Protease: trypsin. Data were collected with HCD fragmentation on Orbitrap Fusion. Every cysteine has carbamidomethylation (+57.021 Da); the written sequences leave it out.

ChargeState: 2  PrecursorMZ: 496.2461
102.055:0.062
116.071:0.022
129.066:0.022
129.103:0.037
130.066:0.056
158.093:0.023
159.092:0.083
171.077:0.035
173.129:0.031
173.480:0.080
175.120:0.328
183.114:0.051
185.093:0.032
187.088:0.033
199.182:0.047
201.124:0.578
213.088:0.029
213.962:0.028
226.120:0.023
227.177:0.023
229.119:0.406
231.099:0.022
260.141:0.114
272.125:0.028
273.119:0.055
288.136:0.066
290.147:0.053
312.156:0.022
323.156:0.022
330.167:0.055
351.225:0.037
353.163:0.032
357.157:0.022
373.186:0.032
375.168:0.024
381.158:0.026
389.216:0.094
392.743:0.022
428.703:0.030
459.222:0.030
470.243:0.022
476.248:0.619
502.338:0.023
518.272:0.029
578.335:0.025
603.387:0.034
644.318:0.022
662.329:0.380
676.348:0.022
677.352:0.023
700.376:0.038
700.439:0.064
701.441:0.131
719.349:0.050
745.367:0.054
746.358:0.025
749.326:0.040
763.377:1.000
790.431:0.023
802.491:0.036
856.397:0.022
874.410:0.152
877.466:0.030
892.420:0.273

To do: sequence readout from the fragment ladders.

The 2+ precursor at m/z 496.2461 corresponds to a neutral mass of 990.478 Da.

y series, read from the C-terminus, starting from water plus a proton (19.018):
y1 175.120: +156.102 = R
y2 290.147: +115.027 = D
y3 389.216: +99.069 = V
y4 476.248: +87.032 = S
y5 662.329: +186.081 = W
y6 763.377: +101.048 = T
y7 892.420: +129.043 = E
Delta (MH+ - last y): 99.06 = V

Reading the b ions from the N-terminus, with a proton (1.007) as the start:
b2 229.119: +228.112 = a gap consistent with D + L/I, or E + V, or M + P
b3 330.167: +101.048 = T

It matches VETWSVDR, which is 990.477 Da by calculation.

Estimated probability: 99%
Peaks accounted for:
  102.06 immonium E
  158.09 y1-NH3
  159.09 immonium W
  175.12 y1
  201.12 a2
  213.09 internal-ET-H2O
  229.12 b2
  231.10 internal-ET
  260.14 internal-TW-CO
  273.12 y2-NH3
  288.14 internal-TW
  290.15 y2
  312.16 b3-H2O
  323.16 y5-NH3^2+
  330.17 b3
  357.16 internal-TWS-H2O
  373.19 y6-H2O^2+
  375.17 internal-TWS
  389.22 y3
  459.22 y4-NH3
  476.25 y4
  644.32 y5-H2O
  662.33 y5
  745.37 y6-H2O
  763.38 y6
  874.41 y7-H2O
  892.42 y7